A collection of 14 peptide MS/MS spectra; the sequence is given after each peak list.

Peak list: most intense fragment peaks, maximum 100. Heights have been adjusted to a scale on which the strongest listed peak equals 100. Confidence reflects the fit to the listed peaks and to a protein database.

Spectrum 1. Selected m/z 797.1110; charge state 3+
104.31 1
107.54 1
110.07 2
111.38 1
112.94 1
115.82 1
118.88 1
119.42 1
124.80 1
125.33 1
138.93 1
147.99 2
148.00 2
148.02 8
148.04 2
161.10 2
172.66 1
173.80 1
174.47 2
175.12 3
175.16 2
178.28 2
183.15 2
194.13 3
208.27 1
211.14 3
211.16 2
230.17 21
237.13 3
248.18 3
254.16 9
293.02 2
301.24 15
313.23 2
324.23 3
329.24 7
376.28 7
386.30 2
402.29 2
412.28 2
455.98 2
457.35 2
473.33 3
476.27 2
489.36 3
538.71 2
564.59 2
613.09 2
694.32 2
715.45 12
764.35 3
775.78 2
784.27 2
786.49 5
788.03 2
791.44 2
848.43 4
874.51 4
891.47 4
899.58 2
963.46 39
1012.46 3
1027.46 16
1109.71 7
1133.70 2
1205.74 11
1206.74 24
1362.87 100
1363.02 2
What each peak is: 376.28 (y1 +K(tmt)) | 489.36 (y2 +L) | 715.45 (y4 +PE) | 786.49 (y5 +A) | 899.58 (y6 +L) | 1109.71 (y8 +PL) | 1362.87 (y10 +PR) | 329.24 (b1 +(tmt)-V) | 476.27 (b2 +M(ox)) | 1027.46 (b7) | 412.28 (b2-CH4SO) | 848.43 (b6-CH4SO) | 963.46 (b7-CH4SO) | 301.24 (a1) | 775.78 (prec-CH4SO+++) | 791.44 (prec-NH3+++) | 183.15 (int. PL-CO) | 211.14 (int. PL) | 254.16 (int. PR) | 324.23 (int. PLL) | 230.17 (tag ion)
Putative peptide: (tmt)-VM(ox)GYSEDPRPLLAPELK(tmt) (99%)
Precursor error: -0.7 ppm | Cleavages seen: 9 of 16 | Protein match: Barttin (Bsnd, Q8VIM4) | Position in protein: 118-134 | Protein's organism: Mus musculus

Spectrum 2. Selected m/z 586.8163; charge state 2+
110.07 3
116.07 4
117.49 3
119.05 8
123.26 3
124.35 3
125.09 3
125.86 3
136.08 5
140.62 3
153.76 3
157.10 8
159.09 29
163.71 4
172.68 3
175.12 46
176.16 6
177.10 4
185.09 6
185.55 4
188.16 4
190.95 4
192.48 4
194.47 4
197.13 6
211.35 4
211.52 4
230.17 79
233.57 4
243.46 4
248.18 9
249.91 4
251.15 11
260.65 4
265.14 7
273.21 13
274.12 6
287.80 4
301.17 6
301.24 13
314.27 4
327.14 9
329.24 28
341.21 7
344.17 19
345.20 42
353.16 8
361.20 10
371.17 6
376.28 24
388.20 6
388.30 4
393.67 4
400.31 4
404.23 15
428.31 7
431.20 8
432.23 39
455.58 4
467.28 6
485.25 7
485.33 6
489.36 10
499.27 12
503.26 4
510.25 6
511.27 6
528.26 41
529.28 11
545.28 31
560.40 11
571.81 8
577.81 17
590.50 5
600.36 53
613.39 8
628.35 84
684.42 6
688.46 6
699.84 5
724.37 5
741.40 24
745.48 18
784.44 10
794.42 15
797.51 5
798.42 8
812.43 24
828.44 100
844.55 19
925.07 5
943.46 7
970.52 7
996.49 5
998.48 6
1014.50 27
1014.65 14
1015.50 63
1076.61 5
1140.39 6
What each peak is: 175.12 (y1 +R) | 361.20 (y2 +W) | 545.28 (y4 +PS) | 741.40 (y6 +PV) | 828.44 (y7 +S) | 345.20 (b1 +(tmt)-D) | 432.23 (b2 +S) | 529.28 (b3 +P) | 628.35 (b4 +V) | 812.43 (b6 +PS) | 344.17 (y2-NH3) | 431.20 (y3-NH3) | 528.26 (y4-NH3) | 724.37 (y6-NH3) | 511.27 (b3-H2O) | 794.42 (b6-H2O) | 404.23 (a2) | 600.36 (a4) | 784.44 (a6) | 577.81 (prec-H2O++) | 157.10 (int. SP-CO) | 185.09 (int. SP) | 197.13 (int. PV) | 274.12 (int. SW) | 353.16 (int. PSW-H2O) | 371.17 (int. PSW) | 159.09 (imm W) | 230.17 (tag ion)
Putative peptide: (tmt)-DSPVPSWR (99%)
Precursor error: -0.7 ppm | Cleavages seen: 6 of 7 | Protein match: 2'-5'-oligoadenylate synthase-like protein 1 (Oasl1, Q8VI94) | Position in protein: 336-343 | Protein's organism: Mus musculus

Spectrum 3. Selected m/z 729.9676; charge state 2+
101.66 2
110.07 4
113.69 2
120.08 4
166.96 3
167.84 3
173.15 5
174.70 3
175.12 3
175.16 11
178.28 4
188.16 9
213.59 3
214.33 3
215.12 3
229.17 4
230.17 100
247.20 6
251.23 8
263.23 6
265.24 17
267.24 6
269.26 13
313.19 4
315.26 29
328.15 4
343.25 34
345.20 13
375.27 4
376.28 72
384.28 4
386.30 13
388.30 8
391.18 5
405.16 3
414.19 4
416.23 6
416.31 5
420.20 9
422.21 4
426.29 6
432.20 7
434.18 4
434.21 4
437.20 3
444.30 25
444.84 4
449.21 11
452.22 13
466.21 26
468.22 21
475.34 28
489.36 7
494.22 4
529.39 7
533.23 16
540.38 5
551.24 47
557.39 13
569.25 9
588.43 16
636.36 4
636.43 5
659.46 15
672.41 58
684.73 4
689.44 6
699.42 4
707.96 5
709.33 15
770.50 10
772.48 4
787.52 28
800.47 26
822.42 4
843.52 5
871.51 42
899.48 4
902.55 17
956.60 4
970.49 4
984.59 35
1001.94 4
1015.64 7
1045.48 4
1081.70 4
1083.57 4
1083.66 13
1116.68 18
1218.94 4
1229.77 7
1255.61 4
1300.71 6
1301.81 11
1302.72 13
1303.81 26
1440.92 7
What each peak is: 376.28 (y1 +K(tmt)) | 475.34 (y2 +V) | 588.43 (y3 +L) | 659.46 (y4 +A) | 787.52 (y5 +Q) | 902.55 (y6 +D) | 1015.64 (y7 +L) | 1116.68 (y8 +T) | 343.25 (b1 +(tmt)-L) | 444.30 (b2 +T) | 557.39 (b3 +L) | 672.41 (b4 +D) | 800.47 (b5 +Q) | 871.51 (b6 +A) | 984.59 (b7 +L) | 1083.66 (b8 +V) | 770.50 (y5-NH3) | 426.29 (b2-H2O) | 315.26 (a1) | 416.31 (a2) | 529.39 (a3) | 772.48 (a5) | 843.52 (a6) | 956.60 (a7) | 313.19 (int. QAL) | 230.17 (tag ion)
Putative peptide: (tmt)-LTLDQALVK(tmt) (99%)
Precursor error: -1.1 ppm | Cleavages seen: 8 of 8 | Protein match: Nesprin-1 (Syne1, Q6ZWR6) | Position in protein: 378-386 | Protein's organism: Mus musculus

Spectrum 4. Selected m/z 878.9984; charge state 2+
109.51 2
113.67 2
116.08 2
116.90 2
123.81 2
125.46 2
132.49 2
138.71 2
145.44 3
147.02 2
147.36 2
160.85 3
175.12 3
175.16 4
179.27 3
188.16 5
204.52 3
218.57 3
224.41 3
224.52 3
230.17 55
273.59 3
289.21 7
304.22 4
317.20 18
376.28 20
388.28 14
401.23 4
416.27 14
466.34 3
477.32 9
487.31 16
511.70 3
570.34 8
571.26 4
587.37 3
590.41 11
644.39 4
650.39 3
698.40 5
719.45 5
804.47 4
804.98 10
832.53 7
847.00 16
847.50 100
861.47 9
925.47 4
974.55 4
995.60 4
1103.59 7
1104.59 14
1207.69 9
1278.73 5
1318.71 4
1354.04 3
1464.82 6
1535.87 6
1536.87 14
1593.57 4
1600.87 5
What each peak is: 376.28 (y1 +K(tmt)) | 477.32 (y2 +T) | 590.41 (y3 +L) | 719.45 (y4 +E) | 832.53 (y5 +L) | 995.60 (y6 +Y) | 317.20 (b1 +(tmt)-S) | 416.27 (b2 +V) | 487.31 (b3 +A) | 925.47 (b6 +M(ox)QY) | 570.34 (b4-CH4SO) | 698.40 (b5-CH4SO) | 861.47 (b6-CH4SO) | 974.55 (b7-CH4SO) | 1103.59 (b8-CH4SO) | 289.21 (a1) | 388.28 (a2) | 847.00 (prec-CH4SO++) | 230.17 (tag ion)
Putative peptide: (tmt)-SVAM(ox)QYLELTK(tmt) (99%)
Precursor error: -1.4 ppm | Cleavages seen: 9 of 10 | Protein match: von Willebrand factor A domain-containing protein 8 (Vwa8, Q8CC88) | Position in protein: 117-127 | Protein's organism: Mus musculus

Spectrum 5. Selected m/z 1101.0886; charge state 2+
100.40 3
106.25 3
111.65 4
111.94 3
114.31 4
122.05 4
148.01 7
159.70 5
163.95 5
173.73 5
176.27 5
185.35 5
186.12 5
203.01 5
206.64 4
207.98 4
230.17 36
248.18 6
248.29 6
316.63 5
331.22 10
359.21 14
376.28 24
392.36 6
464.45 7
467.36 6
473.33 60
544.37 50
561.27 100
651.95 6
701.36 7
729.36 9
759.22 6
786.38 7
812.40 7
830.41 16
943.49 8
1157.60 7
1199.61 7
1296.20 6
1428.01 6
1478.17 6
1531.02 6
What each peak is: 376.28 (y1 +K(tmt)) | 473.33 (y2 +P) | 544.37 (y3 +A) | 359.21 (b1 +(tmt)-E) | 561.27 (b3 +SD) | 729.36 (b5 +PA) | 830.41 (b6 +T) | 943.49 (b7 +I) | 1199.61 (b10 +NAA) | 812.40 (b6-H2O) | 331.22 (a1) | 701.36 (a5) | 230.17 (tag ion)
Putative peptide: (tmt)-ESDPATINAATEIDAPK(tmt) (99%)
Precursor error: -0.1 ppm | Cleavages seen: 9 of 16 | Protein match: Tenascin (Tnc, Q80YX1) | Position in protein: 973-989 | Protein's organism: Mus musculus

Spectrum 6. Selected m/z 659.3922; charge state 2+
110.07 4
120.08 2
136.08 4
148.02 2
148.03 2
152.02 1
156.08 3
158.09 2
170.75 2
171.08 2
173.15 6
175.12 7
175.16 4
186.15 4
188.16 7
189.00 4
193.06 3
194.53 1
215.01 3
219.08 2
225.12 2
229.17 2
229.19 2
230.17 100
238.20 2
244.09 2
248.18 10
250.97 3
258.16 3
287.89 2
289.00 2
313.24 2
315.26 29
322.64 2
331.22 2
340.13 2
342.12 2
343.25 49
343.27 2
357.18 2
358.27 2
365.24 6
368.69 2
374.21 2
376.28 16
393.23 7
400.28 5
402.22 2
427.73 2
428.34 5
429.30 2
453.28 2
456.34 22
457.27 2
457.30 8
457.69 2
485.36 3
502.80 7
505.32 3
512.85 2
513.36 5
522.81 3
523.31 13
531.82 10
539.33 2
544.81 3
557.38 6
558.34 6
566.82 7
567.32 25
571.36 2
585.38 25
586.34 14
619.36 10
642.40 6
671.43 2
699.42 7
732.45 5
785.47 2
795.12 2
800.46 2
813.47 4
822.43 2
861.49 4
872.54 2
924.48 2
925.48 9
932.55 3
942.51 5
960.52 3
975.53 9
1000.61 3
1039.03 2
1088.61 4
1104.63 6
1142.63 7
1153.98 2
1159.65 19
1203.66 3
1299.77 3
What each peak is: 376.28 (y1 +K(tmt)) | 505.32 (y2 +E) | 619.36 (y3 +N) | 732.45 (y4 +I) | 861.49 (y5 +E) | 975.53 (y6 +N) | 343.25 (b1 +(tmt)-L) | 457.30 (b2 +N) | 586.34 (b3 +E) | 699.42 (b4 +I) | 813.47 (b5 +N) | 942.51 (b6 +E) | 358.27 (y1-H2O) | 925.48 (b6-NH3) | 315.26 (a1) | 429.30 (a2) | 558.34 (a3) | 671.43 (a4) | 785.47 (a5) | 357.18 (int. NEI) | 230.17 (tag ion)
Putative peptide: (tmt)-LNEINEK(tmt) (99%)
Precursor error: -0.5 ppm | Cleavages seen: 6 of 6 | Protein match: Carbamoyl-phosphate synthase [ammonia], mitochondrial (Cps1, Q8C196) | Position in protein: 554-560 | Protein's organism: Mus musculus

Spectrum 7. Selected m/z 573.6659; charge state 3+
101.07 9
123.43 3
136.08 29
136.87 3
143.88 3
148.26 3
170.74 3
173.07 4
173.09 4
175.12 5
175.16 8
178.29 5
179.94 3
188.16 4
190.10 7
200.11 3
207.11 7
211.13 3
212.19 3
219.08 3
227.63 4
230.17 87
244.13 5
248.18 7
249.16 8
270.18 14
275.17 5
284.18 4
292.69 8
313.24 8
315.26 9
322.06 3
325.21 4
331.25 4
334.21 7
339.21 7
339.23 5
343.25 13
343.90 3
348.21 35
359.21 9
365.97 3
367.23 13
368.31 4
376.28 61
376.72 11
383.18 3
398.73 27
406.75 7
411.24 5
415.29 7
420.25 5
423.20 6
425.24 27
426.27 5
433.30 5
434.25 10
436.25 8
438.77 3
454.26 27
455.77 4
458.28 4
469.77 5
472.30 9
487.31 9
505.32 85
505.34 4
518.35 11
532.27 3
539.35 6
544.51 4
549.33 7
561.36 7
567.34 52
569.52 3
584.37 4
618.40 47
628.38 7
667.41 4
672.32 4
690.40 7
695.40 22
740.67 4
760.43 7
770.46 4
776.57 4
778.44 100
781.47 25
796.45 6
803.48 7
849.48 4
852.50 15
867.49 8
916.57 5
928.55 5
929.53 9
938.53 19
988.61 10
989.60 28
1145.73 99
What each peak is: 376.28 (y1 +K(tmt)) | 505.32 (y2 +E) | 618.40 (y3 +L) | 781.47 (y4 +Y) | 852.50 (y5 +A) | 367.23 (b1 +(tmt)-H) | 454.26 (b2 +S) | 227.63 (b2++) | 567.34 (b3 +L) | 284.18 (b3++) | 695.40 (b4 +Q) | 348.21 (b4++) | 796.45 (b5 +T) | 398.73 (b5++) | 867.49 (b6 +A) | 434.25 (b6++) | 938.53 (b7 +A) | 469.77 (b7++) | 487.31 (y2-H2O) | 436.25 (b2-H2O) | 549.33 (b3-H2O) | 275.17 (b3-H2O++) | 778.44 (b5-H2O) | 849.48 (b6-H2O) | 425.24 (b6-H2O++) | 339.23 (a1) | 426.27 (a2) | 539.35 (a3) | 667.41 (a4) | 173.09 (int. TA) | 244.13 (int. TAA) | 101.07 (imm Q) | 136.08 (imm Y) | 230.17 (tag ion)
Putative peptide: (tmt)-HSLQTAAYLEK(tmt) (99%)
Precursor error: -0.6 ppm | Cleavages seen: 10 of 10 | Protein match: Nesprin-2 (Syne2, Q6ZWQ0) | Position in protein: 5459-5469 | Protein's organism: Mus musculus

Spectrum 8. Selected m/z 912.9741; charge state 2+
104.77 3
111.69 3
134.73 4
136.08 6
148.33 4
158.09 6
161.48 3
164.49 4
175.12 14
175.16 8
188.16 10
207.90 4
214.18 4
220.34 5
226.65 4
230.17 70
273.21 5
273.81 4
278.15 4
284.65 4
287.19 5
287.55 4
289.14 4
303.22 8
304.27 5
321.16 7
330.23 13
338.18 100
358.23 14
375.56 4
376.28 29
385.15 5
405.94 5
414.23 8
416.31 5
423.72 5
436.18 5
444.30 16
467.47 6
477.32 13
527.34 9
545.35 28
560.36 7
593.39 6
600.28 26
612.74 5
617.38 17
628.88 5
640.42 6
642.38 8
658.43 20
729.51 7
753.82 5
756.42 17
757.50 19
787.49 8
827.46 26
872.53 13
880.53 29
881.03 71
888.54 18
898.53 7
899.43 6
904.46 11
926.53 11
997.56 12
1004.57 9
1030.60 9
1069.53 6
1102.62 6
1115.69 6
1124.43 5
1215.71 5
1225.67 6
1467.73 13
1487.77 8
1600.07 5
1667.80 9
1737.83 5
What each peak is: 175.12 (y1 +R) | 338.18 (y2 +Y) | 600.28 (y4 +FD) | 899.43 (y7 +ALD) | 1069.53 (y9 +AV) | 1467.73 (y13) | 358.23 (b1 +(tmt)-Q) | 642.38 (b4 +GLN) | 756.42 (b5 +N) | 827.46 (b6 +A) | 926.53 (b7 +V) | 997.56 (b8 +A) | 1225.67 (b10 +LD) | 1487.77 (b12 +FD) | 158.09 (y1-NH3) | 321.16 (y2-NH3) | 436.18 (y3-NH3) | 330.23 (a1) | 898.53 (a7) | 904.46 (prec-NH3++) | 136.08 (imm Y) | 230.17 (tag ion)
Putative peptide: (tmt)-QGLNNAVALDFDYR (99%)
Precursor error: -1.8 ppm | Cleavages seen: 9 of 13 | Protein match: Prolow-density lipoprotein receptor-related protein 1 (Lrp1, Q91ZX7) | Position in protein: 3055-3068 | Protein's organism: Mus musculus

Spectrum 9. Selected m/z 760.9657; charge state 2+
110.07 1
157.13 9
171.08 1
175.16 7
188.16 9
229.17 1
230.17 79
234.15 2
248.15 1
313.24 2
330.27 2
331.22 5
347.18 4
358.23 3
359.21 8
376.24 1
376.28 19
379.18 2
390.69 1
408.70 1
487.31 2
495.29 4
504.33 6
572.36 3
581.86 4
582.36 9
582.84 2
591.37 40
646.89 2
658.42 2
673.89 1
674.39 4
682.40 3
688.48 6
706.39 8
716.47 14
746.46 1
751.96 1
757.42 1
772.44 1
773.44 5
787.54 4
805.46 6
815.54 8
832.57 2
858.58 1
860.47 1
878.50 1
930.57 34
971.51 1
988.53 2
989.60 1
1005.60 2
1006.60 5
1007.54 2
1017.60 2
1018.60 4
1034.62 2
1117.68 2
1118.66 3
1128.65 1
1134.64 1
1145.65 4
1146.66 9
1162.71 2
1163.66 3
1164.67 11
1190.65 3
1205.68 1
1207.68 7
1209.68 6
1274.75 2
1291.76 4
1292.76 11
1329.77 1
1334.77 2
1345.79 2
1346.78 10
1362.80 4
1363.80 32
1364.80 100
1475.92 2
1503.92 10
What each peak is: 376.28 (y1 +K(tmt)) | 504.33 (y2 +Q) | 591.37 (y3 +S) | 706.39 (y4 +D) | 805.46 (y5 +V) | 1162.71 (y6 +K(tmt)) | 581.86 (y6++) | 359.21 (b1 +(tmt)-E) | 716.47 (b2 +K(tmt)) | 815.54 (b3 +V) | 930.57 (b4 +D) | 1017.60 (b5 +S) | 1145.65 (b6 +Q) | 487.31 (y2-NH3) | 331.22 (a1) | 688.48 (a2) | 787.54 (a3) | 989.60 (a5) | 751.96 (prec-H2O++) | 572.36 (int. K(tmt)VD) | 230.17 (tag ion)
Putative peptide: (tmt)-EK(tmt)VDSQK(tmt) (99%)
Precursor error: -0.7 ppm | Cleavages seen: 6 of 6 | Protein match: Leucine-rich PPR motif-containing protein, mitochondrial (Lrpprc, Q6PB66) | Position in protein: 648-654 | Protein's organism: Mus musculus

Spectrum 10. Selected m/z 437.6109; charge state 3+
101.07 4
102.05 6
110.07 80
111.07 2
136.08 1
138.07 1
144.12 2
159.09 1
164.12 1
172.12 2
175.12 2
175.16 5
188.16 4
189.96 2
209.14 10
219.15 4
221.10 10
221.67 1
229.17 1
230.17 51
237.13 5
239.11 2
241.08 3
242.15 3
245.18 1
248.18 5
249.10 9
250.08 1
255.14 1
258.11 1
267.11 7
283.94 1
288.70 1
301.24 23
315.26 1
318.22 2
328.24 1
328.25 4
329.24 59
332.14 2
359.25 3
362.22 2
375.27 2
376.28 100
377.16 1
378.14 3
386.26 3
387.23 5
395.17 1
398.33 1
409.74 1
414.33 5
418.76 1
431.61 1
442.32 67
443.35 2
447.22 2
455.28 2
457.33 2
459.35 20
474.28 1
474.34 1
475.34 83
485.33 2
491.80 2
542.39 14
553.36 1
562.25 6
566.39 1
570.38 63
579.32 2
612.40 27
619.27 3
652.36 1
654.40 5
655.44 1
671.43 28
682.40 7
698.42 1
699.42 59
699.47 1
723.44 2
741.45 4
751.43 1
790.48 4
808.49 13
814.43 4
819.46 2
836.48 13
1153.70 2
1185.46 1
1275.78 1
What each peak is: 376.28 (y1 +K(tmt)) | 475.34 (y2 +V) | 612.40 (y3 +H) | 741.45 (y4 +E) | 491.80 (y6++ +LQ) | 329.24 (b1 +(tmt)-V) | 442.32 (b2 +L) | 570.38 (b3 +Q) | 699.42 (b4 +E) | 836.48 (b5 +H) | 359.25 (y1-NH3) | 457.33 (y2-H2O) | 723.44 (y4-H2O) | 362.22 (y4-H2O++) | 553.36 (b3-NH3) | 682.40 (b4-NH3) | 819.46 (b5-NH3) | 409.74 (b5-H2O++) | 301.24 (a1) | 414.33 (a2) | 542.39 (a3) | 671.43 (a4) | 808.49 (a5) | 431.61 (prec-H2O+++) | 209.14 (int. HV-CO) | 237.13 (int. HV) | 239.11 (int. EH-CO) | 242.15 (int. LQ) | 249.10 (int. EH-H2O) | 258.11 (int. QE) | 267.11 (int. EH) | 377.16 (int. QEH-H2O) | 395.17 (int. QEH) | 101.07 (imm Q) | 102.05 (imm E) | 110.07 (imm H) | 230.17 (tag ion) | 111.07 (imm H isotope)
Putative peptide: (tmt)-VLQEHVK(tmt) (99%)
Precursor error: -1.1 ppm | Cleavages seen: 6 of 6 | Protein match: Acyl-coenzyme A synthetase ACSM2, mitochondrial (Acsm2, Q8K0L3) | Position in protein: 527-533 | Protein's organism: Mus musculus

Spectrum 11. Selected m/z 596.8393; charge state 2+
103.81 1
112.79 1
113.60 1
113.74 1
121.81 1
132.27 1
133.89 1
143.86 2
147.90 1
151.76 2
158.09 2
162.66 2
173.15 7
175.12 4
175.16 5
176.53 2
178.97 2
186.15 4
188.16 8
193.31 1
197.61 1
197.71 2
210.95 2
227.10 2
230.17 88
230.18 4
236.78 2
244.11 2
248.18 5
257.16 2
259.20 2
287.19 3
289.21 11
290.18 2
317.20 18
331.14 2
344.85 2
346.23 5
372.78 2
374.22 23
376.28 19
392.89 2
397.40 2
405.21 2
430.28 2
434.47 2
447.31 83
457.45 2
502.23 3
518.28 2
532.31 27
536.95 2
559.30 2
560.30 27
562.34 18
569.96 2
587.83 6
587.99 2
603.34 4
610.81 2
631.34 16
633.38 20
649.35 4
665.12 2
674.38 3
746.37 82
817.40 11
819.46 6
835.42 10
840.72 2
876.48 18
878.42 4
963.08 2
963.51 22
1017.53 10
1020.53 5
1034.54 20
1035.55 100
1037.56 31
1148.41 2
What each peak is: 376.28 (y1 +K(tmt)) | 447.31 (y2 +A) | 562.34 (y3 +D) | 633.38 (y4 +A) | 819.46 (y5 +W) | 876.48 (y6 +G) | 317.20 (b1 +(tmt)-S) | 374.22 (b2 +G) | 560.30 (b3 +W) | 631.34 (b4 +A) | 746.37 (b5 +D) | 817.40 (b6 +A) | 430.28 (y2-NH3) | 289.21 (a1) | 346.23 (a2) | 532.31 (a3) | 603.34 (a4) | 587.83 (prec-H2O++) | 244.11 (int. GW) | 230.17 (tag ion)
Putative peptide: (tmt)-SGWADAK(tmt) (99%)
Precursor error: -1.1 ppm | Cleavages seen: 6 of 6 | Protein match: Histidine ammonia-lyase (Hal, P35492) | Position in protein: 278-284 | Protein's organism: Mus musculus

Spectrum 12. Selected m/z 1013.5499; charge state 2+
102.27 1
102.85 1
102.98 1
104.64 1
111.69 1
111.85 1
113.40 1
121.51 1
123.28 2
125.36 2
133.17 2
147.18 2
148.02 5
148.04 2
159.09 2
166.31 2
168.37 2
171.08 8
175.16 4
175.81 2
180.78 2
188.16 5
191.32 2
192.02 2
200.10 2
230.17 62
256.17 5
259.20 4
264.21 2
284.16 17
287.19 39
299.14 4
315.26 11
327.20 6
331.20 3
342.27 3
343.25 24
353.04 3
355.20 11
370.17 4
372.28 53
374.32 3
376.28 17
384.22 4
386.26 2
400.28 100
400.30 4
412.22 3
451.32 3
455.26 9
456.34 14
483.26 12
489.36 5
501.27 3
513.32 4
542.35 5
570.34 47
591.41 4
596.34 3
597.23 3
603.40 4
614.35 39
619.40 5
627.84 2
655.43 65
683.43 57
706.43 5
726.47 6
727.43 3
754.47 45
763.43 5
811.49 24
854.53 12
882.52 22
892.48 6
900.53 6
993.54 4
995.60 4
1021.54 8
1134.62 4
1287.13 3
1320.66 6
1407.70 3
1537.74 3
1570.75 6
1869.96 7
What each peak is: 376.28 (y1 +K(tmt)) | 489.36 (y2 +L) | 603.40 (y3 +N) | 763.43 (y4 +C(cam)) | 1320.66 (y9) | 1407.70 (y10 +S) | 1570.75 (y11 +Y) | 343.25 (b1 +(tmt)-I) | 456.34 (b2 +I) | 619.40 (b3 +Y) | 706.43 (b4 +S) | 1021.54 (b7 +GEE) | 1134.62 (b8 +L) | 1537.74 (b11 +EC(cam)N) | 315.26 (a1) | 591.41 (a3) | 993.54 (a7) | 230.17 (tag ion)
Putative peptide: (tmt)-IIYSGEELEC(cam)NLK(tmt) (90%)
Precursor error: -0.3 ppm | Cleavages seen: 10 of 12 | Protein match: Fibronectin type III domain-containing protein 3B (Fndc3b, Q6NWW9) | Position in protein: 334-346 | Protein's organism: Mus musculus

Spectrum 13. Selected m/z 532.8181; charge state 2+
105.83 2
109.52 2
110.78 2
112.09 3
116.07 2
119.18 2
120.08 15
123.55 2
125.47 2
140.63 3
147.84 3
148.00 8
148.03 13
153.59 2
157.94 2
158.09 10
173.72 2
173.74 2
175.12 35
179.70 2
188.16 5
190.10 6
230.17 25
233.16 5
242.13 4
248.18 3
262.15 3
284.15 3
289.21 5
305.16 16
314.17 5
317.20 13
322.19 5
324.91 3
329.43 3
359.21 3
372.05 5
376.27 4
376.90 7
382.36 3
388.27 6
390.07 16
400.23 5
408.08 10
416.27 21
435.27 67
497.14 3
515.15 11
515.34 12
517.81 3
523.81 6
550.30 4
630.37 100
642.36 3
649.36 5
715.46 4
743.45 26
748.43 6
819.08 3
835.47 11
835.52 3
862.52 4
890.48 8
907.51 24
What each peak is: 175.12 (y1 +R) | 322.19 (y2 +F) | 435.27 (y3 +L) | 550.30 (y4 +D) | 649.36 (y5 +V) | 748.43 (y6 +V) | 317.20 (b1 +(tmt)-S) | 416.27 (b2 +V) | 515.34 (b3 +V) | 630.37 (b4 +D) | 743.45 (b5 +L) | 158.09 (y1-NH3) | 305.16 (y2-NH3) | 289.21 (a1) | 388.27 (a2) | 715.46 (a5) | 523.81 (prec-H2O++) | 314.17 (int. VVD) | 112.09 (imm R-NH3) | 120.08 (imm F) | 230.17 (tag ion)
Putative peptide: (tmt)-SVVDLFR (99%)
Precursor error: -1.2 ppm | Cleavages seen: 6 of 6

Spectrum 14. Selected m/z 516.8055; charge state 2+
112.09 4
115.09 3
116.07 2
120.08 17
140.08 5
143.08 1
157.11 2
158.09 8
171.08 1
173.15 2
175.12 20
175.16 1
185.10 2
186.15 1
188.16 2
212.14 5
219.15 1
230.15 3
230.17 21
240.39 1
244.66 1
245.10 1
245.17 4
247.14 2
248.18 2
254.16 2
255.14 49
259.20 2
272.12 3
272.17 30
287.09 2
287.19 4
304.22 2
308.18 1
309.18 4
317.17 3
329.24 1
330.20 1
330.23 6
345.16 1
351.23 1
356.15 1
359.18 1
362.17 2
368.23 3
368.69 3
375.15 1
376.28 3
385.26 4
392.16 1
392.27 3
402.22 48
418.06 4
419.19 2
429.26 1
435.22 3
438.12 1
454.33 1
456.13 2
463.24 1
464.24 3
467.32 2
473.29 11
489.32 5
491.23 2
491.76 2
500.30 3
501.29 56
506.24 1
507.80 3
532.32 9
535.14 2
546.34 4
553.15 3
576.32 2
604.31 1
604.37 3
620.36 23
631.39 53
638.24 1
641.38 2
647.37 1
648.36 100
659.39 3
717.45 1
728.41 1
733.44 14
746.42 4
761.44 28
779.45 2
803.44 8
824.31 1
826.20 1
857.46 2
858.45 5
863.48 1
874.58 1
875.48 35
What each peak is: 175.12 (y1 +R) | 272.17 (y2 +P) | 385.26 (y3 +I) | 532.32 (y4 +F) | 631.39 (y5 +V) | 746.42 (y6 +D) | 287.19 (b1 +(tmt)-G) | 402.22 (b2 +D) | 501.29 (b3 +V) | 648.36 (b4 +F) | 761.44 (b5 +I) | 157.11 (y1-H2O) | 158.09 (y1-NH3) | 254.16 (y2-H2O) | 255.14 (y2-NH3) | 368.23 (y3-NH3) | 728.41 (y6-H2O) | 259.20 (a1) | 473.29 (a3) | 620.36 (a4) | 733.44 (a5) | 507.80 (prec-H2O++) | 219.15 (int. VF-CO) | 247.14 (int. VF) | 362.17 (int. DVF) | 112.09 (imm R-NH3) | 120.08 (imm F) | 230.17 (tag ion)
Putative peptide: (tmt)-GDVFIPR (99%)
Precursor error: -0.2 ppm | Cleavages seen: 6 of 6 | Protein match: Nephronectin (Npnt, Q91V88) | Position in protein: 383-389 | Protein's organism: Mus musculus

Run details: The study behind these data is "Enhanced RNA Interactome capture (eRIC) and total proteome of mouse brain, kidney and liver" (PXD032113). Origin (species): Mus musculus. Ex vivo enhanced RNA interactome capture (eRIC) was used to define the RNA-bound proteomes of mouse brain, kidney and liver, comparing UV-crosslinked organ cryosections with non-crosslinked controls and with the total proteome input. The digest was prepared with trypsin. Recorded on Orbitrap Fusion Lumos.